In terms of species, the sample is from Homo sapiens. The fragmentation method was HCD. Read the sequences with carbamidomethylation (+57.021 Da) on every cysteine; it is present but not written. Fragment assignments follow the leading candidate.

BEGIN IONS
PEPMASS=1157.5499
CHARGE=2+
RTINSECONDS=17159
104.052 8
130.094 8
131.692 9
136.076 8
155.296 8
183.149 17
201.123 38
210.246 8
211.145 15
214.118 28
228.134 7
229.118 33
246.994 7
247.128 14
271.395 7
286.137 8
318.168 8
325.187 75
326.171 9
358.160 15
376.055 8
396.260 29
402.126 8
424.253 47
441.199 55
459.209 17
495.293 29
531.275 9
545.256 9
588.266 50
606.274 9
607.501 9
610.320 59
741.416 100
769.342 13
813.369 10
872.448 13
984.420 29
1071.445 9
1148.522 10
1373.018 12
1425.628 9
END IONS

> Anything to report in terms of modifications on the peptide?
No, none to report.

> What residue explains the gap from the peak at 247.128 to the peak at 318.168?
That is a gap of 71.040, so it matches alanine (A) (residue mass 71.037).

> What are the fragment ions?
{"y2 +DL": 247.13, "y3 +A": 318.17, "y5 +NV": 531.28, "y7 +PL": 741.42, "y8 +M": 872.45, "b2 +DI": 229.12, "b3 +E": 358.16, "b4 +T": 459.21, "b5 +F": 606.27, "b6 +Y": 769.34, "b8 +NT": 984.42, "b9 +S": 1071.45, "b4-H2O": 441.20, "b5-H2O": 588.27, "b12-NH3": 1425.63, "a2": 201.12, "parent-H2O 2+": 1148.52, "int. PL-CO": 183.15, "int. PL": 211.15, "int. NV": 214.12, "int. LN": 228.13, "int. VAD": 286.14, "int. PLN": 325.19, "int. PLNV": 424.25, "int. PLNVA": 495.29, "int. PLNVAD": 610.32, "Imm-M": 104.05, "Imm-Y": 136.08}

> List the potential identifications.
DIETFYNTSIEEMPLNVADL - 0.99

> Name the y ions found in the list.
y2, y3, y5, y7 and y8.

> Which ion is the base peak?
For m/z 741.416, the assignment is y7: the last 7 residues (PLNVADL), charge 1+.

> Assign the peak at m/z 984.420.
m/z 984.420 is b8: the first 8 residues (DIETFYNT), charge 1+.

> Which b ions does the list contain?
b2, b3, b4, b5, b6, b8 and b9.